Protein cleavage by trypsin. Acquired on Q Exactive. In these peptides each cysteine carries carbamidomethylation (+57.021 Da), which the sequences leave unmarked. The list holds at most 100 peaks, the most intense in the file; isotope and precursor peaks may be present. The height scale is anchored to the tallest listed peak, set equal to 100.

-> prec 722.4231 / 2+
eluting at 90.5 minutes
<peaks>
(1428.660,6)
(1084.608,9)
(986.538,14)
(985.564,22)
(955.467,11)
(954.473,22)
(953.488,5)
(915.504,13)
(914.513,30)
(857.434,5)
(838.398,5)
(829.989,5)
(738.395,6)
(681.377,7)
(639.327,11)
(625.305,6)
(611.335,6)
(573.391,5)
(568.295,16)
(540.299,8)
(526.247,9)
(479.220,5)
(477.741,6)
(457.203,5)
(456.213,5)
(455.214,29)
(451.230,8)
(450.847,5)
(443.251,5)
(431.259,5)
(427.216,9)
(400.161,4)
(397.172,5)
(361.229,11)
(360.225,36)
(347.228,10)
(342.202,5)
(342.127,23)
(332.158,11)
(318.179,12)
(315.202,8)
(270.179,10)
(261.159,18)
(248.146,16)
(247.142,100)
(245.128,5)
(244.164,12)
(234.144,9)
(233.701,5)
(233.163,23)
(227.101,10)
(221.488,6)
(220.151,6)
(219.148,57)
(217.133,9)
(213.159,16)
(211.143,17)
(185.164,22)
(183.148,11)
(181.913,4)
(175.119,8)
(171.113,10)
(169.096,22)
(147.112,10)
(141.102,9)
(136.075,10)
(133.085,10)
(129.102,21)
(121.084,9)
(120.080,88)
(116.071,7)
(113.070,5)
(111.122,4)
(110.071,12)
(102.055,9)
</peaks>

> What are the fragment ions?
y1+ +K = 147.112; y2+ +S = 234.144; y3+ +L = 347.228; y5+ +LI = 573.391; y8+ +PED = 914.513; y9+ +A = 985.564; y10+ +V = 1084.608; b2+ +VF = 247.142; b3+ +L = 360.225; y1-H2O+ = 129.102; a2+ = 219.148; internal-PED = 342.127; internal-DLI = 342.202; internal-FLVA = 431.259; internal-PEDL = 455.214; internal-PEDLI = 568.295; internal-PEDLIL = 681.377; imm E = 102.055; imm F = 120.080; imm F 13C = 121.084; a2+ 13C = 220.151; b2+ 13C = 248.146; b3+ 13C = 361.229; internal-PEDL 13C = 456.213

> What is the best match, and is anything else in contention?
VFLVAPEDLILSK, probability 0.99

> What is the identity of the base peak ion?
Assignment for m/z 247.142: b2+, i.e. the first 2 residues (VF), charge 1+.